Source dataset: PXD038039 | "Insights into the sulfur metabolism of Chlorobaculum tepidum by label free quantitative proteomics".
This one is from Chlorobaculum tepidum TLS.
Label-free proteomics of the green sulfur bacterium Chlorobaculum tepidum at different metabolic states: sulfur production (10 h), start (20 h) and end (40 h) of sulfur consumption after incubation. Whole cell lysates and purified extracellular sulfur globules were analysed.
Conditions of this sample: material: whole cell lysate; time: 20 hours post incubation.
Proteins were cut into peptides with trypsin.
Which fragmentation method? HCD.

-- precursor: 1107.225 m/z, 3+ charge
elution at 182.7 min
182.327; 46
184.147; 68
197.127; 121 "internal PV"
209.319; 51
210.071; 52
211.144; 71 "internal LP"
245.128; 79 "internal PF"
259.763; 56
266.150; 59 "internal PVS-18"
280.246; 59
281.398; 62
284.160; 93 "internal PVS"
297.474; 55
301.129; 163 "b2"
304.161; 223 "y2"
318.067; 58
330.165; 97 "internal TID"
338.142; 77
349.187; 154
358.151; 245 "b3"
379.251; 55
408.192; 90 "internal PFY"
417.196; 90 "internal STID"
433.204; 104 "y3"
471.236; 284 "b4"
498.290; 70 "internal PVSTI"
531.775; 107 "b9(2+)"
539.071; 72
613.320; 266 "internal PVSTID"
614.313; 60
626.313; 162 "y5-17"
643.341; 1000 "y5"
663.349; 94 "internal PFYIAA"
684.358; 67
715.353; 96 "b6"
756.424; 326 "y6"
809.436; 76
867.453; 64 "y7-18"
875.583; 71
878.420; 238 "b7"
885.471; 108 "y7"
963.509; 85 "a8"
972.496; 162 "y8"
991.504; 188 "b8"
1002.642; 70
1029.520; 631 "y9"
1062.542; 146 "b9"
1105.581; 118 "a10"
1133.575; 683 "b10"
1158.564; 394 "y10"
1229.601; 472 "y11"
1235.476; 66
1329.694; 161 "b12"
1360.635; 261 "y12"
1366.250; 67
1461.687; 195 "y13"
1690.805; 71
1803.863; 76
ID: YHGLPFYIAAPVSTIDITMAEGSEIPIEER (99%)
Elemental formula: C151H231N35O47S
Calculated monoisotopic mass: 3318.6482 Da
Matched intensity: 84%
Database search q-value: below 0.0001
Protein: Methylthioribose-1-phosphate isomerase (mtnA, Q8KBH1)
Taxon: Chlorobaculum tepidum
Measured neutral mass: 3318.653 Da